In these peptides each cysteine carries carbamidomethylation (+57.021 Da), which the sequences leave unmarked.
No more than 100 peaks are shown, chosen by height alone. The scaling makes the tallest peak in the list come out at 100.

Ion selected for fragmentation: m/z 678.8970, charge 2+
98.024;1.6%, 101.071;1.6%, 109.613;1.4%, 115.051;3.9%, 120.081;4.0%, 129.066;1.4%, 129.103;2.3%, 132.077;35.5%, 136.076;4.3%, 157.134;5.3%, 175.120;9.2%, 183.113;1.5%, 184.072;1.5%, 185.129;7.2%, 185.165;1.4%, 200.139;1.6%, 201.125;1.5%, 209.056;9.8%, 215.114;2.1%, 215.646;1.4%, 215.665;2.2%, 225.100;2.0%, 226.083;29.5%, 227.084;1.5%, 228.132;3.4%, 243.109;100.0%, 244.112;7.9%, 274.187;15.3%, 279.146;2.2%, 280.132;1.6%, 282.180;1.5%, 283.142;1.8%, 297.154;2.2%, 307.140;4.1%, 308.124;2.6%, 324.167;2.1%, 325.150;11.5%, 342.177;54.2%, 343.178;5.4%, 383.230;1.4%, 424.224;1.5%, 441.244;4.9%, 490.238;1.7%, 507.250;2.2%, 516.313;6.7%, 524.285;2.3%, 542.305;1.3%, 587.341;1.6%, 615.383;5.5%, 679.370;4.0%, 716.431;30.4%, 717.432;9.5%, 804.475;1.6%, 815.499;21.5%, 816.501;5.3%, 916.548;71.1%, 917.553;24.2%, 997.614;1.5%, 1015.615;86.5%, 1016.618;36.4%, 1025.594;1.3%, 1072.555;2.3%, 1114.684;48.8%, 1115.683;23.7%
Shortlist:
  NQVVTVTVLEVR | 0.99
Modified residues: none
Matched intensity: 84%
Neutral mass: 1355.779 Da
Residues the ladder does not order: N1-Q2, L9-E10
Labelled peaks: [(175.120, "y1 +R"), (274.187, "y2 +V"), (516.313, "y4 +LE"), (615.383, "y5 +V"), (716.431, "y6 +T"), (815.499, "y7 +V"), (916.548, "y8 +T"), (1015.615, "y9 +V"), (1114.684, "y10 +V"), (243.109, "b2 +NQ"), (342.177, "b3 +V"), (441.244, "b4 +V"), (225.100, "b2-H2O"), (226.083, "b2-NH3"), (324.167, "b3-H2O"), (325.150, "b3-NH3"), (524.285, "b5-H2O"), (215.114, "a2"), (183.113, "internal VT-H2O"), (200.139, "internal QV-CO"), (201.125, "internal VT"), (228.132, "internal QV"), (101.071, "Imm-Q"), (227.084, "b2-NH3 M+1"), (244.112, "b2 M+1"), (343.178, "b3 M+1"), (717.432, "y6 M+1"), (816.501, "y7 M+1"), (917.553, "y8 M+1"), (1016.618, "y9 M+1"), (1115.683, "y10 M+1")]

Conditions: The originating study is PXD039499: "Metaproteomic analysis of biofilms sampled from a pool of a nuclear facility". Sample details: organism: biofilm bacterial community (Sphingomonas, Caulobacter, Acidovorax); material: biofilm scraped from pool wall; setting: storage pool for radioactive materials in a nuclear facility. Proteolysis was carried out with trypsin. The mass spectrometer was Q Exactive HF.